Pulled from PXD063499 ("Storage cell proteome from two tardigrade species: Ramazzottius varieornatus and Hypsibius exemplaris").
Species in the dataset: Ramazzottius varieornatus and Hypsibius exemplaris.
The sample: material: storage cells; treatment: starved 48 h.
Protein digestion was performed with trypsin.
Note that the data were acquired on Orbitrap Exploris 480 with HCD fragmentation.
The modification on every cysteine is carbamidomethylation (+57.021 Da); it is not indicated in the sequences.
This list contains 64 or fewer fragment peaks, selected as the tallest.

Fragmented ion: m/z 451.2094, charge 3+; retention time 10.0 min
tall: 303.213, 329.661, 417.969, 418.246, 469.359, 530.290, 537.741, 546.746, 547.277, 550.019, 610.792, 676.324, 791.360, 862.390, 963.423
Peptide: MKETADEEDRK
How sure: 99%
Mods: none; Theoretical neutral mass: 1350.6085 Da; Explained intensity: 83%; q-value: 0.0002; Source protein: Calreticulin (RvY_13628-1, A0A1D1VNI9); Protein positions: 361-371; Order not fixed by the main ion series: R10-K11
Fragment ions: y2+ 303.213 | y3+ 418.246 | y4+ 547.277 | y5+ 676.324 | y6+ 791.360 | y7+ 862.390 | y8+ 963.423 | y9++ 546.746 | y10++ 610.792 | y5-H2O++ 329.661 | y9-H2O++ 537.741